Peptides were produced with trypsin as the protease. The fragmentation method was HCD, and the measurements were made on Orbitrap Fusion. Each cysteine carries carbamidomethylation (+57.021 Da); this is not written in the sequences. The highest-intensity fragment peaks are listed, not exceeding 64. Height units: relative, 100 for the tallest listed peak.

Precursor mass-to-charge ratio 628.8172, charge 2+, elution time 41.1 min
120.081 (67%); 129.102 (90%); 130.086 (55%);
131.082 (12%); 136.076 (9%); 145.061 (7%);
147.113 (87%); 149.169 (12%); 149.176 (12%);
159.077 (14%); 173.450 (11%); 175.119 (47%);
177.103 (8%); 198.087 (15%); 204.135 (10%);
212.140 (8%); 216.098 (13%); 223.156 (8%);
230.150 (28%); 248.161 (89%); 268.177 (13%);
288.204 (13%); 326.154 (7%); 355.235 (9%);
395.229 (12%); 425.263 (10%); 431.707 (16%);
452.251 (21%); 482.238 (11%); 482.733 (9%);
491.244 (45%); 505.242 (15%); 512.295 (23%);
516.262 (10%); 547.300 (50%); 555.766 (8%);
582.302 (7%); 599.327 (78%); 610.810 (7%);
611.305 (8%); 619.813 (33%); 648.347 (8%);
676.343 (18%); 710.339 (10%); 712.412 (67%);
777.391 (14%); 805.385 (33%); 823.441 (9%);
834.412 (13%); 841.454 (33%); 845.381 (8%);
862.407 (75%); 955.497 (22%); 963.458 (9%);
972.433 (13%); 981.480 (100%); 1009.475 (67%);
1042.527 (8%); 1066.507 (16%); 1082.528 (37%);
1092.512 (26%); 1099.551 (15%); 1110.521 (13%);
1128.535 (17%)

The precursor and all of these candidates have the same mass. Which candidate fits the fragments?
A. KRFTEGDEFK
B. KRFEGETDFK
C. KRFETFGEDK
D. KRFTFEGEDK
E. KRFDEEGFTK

Chosen: E (KRFDEEGFTK). Matching the b and y ions to the spectrum gives 8 for A, 7 for B, 5 for C, 5 for D and 16 for E.

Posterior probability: 99%
Fragment annotation: 981.480 a8, 129.102 y1-H2O, 248.161 y2, 147.113 y1, 862.407 b7, 1009.475 b8, 120.081 imm(F), 130.086 y1-NH3, 547.300 b4, 1082.528 a9, 805.385 b6, 619.813 precursor-H2O^2, 230.150 y2-H2O, 1092.512 b9-H2O, 452.251 y4, 676.343 b5, 1128.535 y9, 431.707 b7^2, 505.242 b8^2, 777.391 a6, 1110.521 b9, 834.412 a7, 268.177 b2-NH3, 972.433 y8, 395.229 y3, 710.339 y6, 648.347 a5, 555.766 b9^2, 845.381 b7-NH3
Probably co-isolated: ASGSNELSSHIR, 2+, precursor 629.32. Ions: 159.077 b2, 175.119 y1, 216.098 b3, 288.204 y2, 425.263 y3, 512.295 y4, 599.327 y5, 712.412 y6, 841.454 y7, 955.497 y8, 1042.527 y9, 1099.551 y10